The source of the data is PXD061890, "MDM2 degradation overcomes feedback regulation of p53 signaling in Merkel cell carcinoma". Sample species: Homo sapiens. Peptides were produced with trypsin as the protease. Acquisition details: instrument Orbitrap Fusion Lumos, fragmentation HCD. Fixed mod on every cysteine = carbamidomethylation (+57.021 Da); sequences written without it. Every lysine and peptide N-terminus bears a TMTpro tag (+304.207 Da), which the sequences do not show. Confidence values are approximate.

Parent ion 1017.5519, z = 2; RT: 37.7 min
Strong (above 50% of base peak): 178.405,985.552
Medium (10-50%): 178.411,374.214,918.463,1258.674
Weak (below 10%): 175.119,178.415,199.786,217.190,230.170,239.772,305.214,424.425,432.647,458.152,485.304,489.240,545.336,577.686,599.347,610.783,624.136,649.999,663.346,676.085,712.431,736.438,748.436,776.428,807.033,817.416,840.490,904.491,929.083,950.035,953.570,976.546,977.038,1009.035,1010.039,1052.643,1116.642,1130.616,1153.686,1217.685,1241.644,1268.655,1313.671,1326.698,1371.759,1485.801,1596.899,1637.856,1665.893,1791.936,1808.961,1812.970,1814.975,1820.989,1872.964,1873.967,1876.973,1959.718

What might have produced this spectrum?
PM[Oxidation]NIQLVTSQIDAQR - near certain, 98%

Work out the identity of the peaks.
175.119 y1, 374.214 y3, 489.240 y4, 817.416 y7, 918.463 y8, 1130.616 y10, 1258.674 y11, 1371.759 y12, 1485.801 y13, 663.346 b3, 776.428 b4, 904.491 b5, 1116.642 b7, 1217.685 b8, 1241.644 y11-17, 485.304 b2-64, 599.347 b3-64, 712.431 b4-64, 840.490 b5-64, 953.570 b6-64, 1052.643 b7-64, 1153.686 b8-64, 1596.899 b12-64, 748.436 a4, 985.552 p-64^2, 1009.035 p-17^2, 305.214 intact tag

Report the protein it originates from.
THO complex subunit 4 (ALYREF, Q86V81), residues 175 to 189.